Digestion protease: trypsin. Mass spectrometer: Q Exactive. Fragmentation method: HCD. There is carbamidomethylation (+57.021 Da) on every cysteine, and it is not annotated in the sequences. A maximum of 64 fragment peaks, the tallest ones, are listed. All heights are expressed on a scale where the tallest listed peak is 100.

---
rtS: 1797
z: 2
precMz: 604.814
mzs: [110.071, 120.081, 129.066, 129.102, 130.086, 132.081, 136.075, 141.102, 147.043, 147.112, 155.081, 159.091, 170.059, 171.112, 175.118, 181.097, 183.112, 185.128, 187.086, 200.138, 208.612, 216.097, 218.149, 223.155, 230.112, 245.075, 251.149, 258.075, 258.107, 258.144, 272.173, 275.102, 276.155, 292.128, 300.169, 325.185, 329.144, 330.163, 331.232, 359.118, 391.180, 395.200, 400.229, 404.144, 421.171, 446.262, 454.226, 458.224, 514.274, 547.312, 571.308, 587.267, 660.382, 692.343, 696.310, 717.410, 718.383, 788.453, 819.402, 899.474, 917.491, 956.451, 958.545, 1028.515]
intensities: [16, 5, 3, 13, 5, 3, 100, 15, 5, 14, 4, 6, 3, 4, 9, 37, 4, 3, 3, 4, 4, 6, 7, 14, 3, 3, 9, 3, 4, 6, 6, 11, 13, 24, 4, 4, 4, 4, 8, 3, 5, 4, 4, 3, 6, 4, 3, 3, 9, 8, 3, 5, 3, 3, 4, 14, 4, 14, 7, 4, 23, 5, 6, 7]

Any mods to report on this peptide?
No, none.

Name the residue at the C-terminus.
K = lysine.

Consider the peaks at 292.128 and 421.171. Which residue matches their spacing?
Peak-to-peak difference 129.043; matches glutamate (E), residue mass 129.043.

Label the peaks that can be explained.
147.112 is y1 +K, 218.149 is y2 +A, 331.232 is y3 +L, 446.262 is y4 +D, 547.312 is y5 +T, 660.382 is y6 +L, 717.410 is y7 +G, 788.453 is y8 +A, 917.491 is y9 +E, 292.128 is b2 +YQ, 421.171 is b3 +E, 129.102 is y1-H2O, 130.086 is y1-NH3, 200.138 is y2-H2O, 899.474 is y9-H2O, 1028.515 is y10-NH3, 514.274 is y10-H2O++, 275.102 is b2-NH3, 404.144 is b3-NH3, 129.066 is internal-AG, 171.112 is internal-GL, 185.128 is internal-LA, 230.112 is internal-QE-CO, 258.107 is internal-QE, 329.144 is internal-QEA, 330.163 is internal-LTD, 136.075 is immonium Y

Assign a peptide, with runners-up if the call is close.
{"YQEAGLTDLAK": "99%"}

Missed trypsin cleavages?
None.

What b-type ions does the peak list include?
b2 and b3.

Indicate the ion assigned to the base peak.
Ion: immonium Y. m/z: 136.075. Corresponds to the immonium ion of tyrosine.